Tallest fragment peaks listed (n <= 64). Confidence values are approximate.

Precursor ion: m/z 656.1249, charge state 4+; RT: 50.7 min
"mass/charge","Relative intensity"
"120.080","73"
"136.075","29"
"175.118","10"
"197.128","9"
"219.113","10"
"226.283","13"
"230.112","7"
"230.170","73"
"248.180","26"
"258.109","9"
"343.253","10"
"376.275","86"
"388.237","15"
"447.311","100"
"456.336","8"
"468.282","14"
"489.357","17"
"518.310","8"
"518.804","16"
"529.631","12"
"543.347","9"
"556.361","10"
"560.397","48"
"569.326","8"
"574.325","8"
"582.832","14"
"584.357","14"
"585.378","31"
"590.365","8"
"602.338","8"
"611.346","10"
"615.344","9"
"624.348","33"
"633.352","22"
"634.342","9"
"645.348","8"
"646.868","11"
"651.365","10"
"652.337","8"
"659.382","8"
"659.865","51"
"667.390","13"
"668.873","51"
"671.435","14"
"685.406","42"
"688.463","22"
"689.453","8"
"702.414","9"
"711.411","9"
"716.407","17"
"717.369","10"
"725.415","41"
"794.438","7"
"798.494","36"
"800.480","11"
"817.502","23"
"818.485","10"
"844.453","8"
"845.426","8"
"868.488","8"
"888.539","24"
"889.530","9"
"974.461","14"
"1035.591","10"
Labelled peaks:
376.28 y1 +K(tmt)
447.31 y2 +A
560.40 y3 +I
688.46 y4 +Q
817.50 y5 +E
888.54 y6 +A
1035.59 y7 +F
518.31 y7++
388.24 b2 +(tmt)-TG
584.36 b4 +PV
685.41 b5 +T
798.49 b6 +L
468.28 b7++ +H
518.80 b8++ +T
582.83 b9++ +Q
633.35 b10++ +T
668.87 b11++ +A
725.42 b12++ +I
529.63 b13+++ +H
602.34 b15+++ +FA
645.35 b16+++ +E
671.44 y4-NH3
800.48 y5-NH3
667.39 b5-H2O
574.33 b9-NH3++
624.35 b10-H2O++
659.87 b11-H2O++
716.41 b12-H2O++
556.36 a4
197.13 internal PV
219.11 internal FA
230.11 internal TQ
258.11 internal EQ
120.08 immonium F
230.17 tag ion
Interpretation: (tmt)-TGPVTLHTQTAIHFAEQIAK(tmt)
Assignment confidence: secure, 99%
Modifications: a TMT 6/10/11-plex tag on the N-terminus and a TMT 6/10/11-plex tag on K20
Calculated mass: 2620.4743 Da
Share of listed intensity explained: 74%
Bonds covered: 17 of 19
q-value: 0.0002
Protein: RNA 3'-terminal phosphate cyclase (RTCA, O00442)
Location: 314-333
Organism: Homo sapiens

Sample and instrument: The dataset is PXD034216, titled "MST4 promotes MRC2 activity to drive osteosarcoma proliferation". Organism(s): Homo sapiens. Recorded for this sample: strain: SaOS-2; material: osteosarcoma cells; tmt mix: MST4 overexpression and empty vector control, three replicates each. The peptides result from digestion with trypsin. Fragmentation by HCD; spectra measured on Orbitrap Fusion.